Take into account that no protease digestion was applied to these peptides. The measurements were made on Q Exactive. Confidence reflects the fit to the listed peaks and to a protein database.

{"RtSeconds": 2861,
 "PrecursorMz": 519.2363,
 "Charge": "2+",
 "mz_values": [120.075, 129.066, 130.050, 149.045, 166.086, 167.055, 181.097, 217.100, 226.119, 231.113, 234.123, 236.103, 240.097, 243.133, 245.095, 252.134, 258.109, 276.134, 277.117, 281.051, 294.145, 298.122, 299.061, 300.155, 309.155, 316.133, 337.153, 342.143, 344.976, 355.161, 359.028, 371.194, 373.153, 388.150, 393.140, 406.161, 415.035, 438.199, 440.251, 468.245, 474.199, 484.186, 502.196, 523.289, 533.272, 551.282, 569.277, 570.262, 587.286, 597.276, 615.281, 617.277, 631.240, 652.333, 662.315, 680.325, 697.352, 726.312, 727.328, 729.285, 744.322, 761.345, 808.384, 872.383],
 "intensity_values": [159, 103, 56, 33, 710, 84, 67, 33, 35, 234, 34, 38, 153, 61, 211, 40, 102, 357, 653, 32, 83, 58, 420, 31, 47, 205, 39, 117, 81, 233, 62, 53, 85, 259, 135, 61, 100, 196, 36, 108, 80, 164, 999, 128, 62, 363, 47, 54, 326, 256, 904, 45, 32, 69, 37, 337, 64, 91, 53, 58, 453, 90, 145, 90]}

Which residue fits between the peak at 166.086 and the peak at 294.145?
That is a gap of 128.059, so it matches glutamine (Q) (residue mass 128.059).

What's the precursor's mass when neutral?
1036.458 Da; that is (m/z − 1.00728) times 2.

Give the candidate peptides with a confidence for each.
M[+15.9949]PAGEIEQF
Certainty: 99%
Other possibilities: none in contention

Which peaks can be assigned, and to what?
129.07 [int AG], 166.09 [y1], 181.10 [b2-CH4SO], 217.10 [a2], 226.12 [int PAG], 240.10 [int EQ-H2O], 243.13 [int EI], 245.10 [b2], 252.13 [b3-CH4SO], 258.11 [int EQ], 276.13 [y2-H2O], 277.12 [y2-NH3], 294.15 [y2], 298.12 [b3-H2O], 300.16 [int GEI], 309.16 [b4-CH4SO], 316.13 [b3], 355.16 [int PAGE], 371.19 [int IEQ], 373.15 [b4], 406.16 [y3-NH3], 438.20 [b5-CH4SO], 468.25 [int PAGEI], 474.20 [a5], 484.19 [b5-H2O], 502.20 [b5], 551.28 [b6-CH4SO], 587.29 [a6], 597.28 [b6-H2O], 615.28 [b6], 680.33 [b7-CH4SO], 726.31 [b7-H2O], 744.32 [b7], 808.38 [b8-CH4SO], 872.38 [b8]

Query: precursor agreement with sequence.
Calculation gives m/z 519.2341, hence an error of +4.3 ppm.

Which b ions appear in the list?
b2, b3, b4, b5, b6, b7 and b8.

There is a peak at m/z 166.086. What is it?
The ion at m/z 166.086 is y1, corresponding to the last residue (F), charge 1+.